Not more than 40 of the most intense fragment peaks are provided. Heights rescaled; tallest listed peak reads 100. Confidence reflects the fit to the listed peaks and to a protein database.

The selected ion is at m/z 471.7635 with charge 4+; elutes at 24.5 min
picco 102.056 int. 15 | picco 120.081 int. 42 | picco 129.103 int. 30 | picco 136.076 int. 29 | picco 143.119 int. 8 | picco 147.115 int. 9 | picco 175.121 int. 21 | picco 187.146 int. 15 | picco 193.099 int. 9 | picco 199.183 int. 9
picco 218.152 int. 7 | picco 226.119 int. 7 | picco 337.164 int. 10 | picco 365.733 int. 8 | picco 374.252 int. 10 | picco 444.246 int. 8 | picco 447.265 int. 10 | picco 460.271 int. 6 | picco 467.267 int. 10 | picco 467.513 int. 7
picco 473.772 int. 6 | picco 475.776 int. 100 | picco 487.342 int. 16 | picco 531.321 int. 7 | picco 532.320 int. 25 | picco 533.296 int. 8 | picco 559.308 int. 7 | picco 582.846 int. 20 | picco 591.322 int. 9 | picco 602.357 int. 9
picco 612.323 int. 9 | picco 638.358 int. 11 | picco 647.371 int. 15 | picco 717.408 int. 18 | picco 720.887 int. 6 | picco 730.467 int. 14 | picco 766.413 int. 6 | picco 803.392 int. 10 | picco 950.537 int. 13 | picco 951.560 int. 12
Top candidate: DKSIFETIGYDKLAKR (98%)
Mods: none; Mass error: +5.1 ppm; Bond coverage: 10 of 15; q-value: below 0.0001; Protein: DUF362 domain-containing protein (DEACI_1875, A0A8S0WFN9); Residues: 93-108; Protein's organism: Acididesulfobacillus acetoxydans; Order taken from the database: D1-I4, D11-K12, A14-K15
Marked peaks:
ion	m/z
immonium E	102.056
immonium F	120.081
immonium Y	136.076
y1	175.121
b2-H2O	226.119
y6++	365.733
y3	374.252
b4	444.246
y7++	447.265
precursor-H2O++++	467.267
precursor-NH3++++	467.513
y8++	475.776
y4	487.342
y9++	532.320
y10++	582.846
b5	591.322
y11-H2O++	638.358
y11++	647.371
y12++	720.887
y6	730.467
b7-H2O	803.392
y8	950.537

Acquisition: Derived from Acididesulfobacillus acetoxydans. Conditions of this sample: strain: DSM 29876; material: cells; medium: anoxic basal medium with glycerol and yeast extract; time: mid-exponential phase; treatment: nitrate as electron acceptor (20 mM nitrate). Protease for the digest: trypsin. Fragmentation by HCD; spectra measured on Orbitrap Exploris 480.